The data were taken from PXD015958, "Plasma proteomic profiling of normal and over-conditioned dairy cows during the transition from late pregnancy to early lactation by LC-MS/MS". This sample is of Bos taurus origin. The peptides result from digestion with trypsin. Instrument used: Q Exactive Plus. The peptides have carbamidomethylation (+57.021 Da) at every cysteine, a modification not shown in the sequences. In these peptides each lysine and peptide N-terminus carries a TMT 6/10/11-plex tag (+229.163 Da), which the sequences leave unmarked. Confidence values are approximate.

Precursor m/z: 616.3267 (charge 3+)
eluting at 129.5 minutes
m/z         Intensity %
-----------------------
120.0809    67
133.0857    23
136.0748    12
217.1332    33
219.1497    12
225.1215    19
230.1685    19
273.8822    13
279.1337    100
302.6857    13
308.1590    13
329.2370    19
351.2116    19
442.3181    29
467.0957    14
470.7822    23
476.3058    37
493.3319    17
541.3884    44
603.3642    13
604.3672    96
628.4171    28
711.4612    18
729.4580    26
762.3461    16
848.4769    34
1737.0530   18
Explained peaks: 279.1337: y2 | 604.3672: b3 | 120.0809: imm. F | 476.3058: b2 | 848.4769: b5 | 230.1685: tag ion | 329.2370: b1 | 136.0748: imm. Y
Possible identities:
1) VFQPFFVELTMPY (fairly confident, 90%)
Chemical formula: C89[13C]4H132N15[15N]O21S
Error: +0.2 ppm
Share of listed intensity explained: 50%
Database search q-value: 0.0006
Protein: Alpha-2-macroglobulin (A2M, Q7SIH1)
Protein positions: 790-802
Precursor neutral mass: 1845.958 Da
Specificity: one end was not made by the enzyme
Residues the ladder does not order: P4-F5, F6-M11, P12-Y13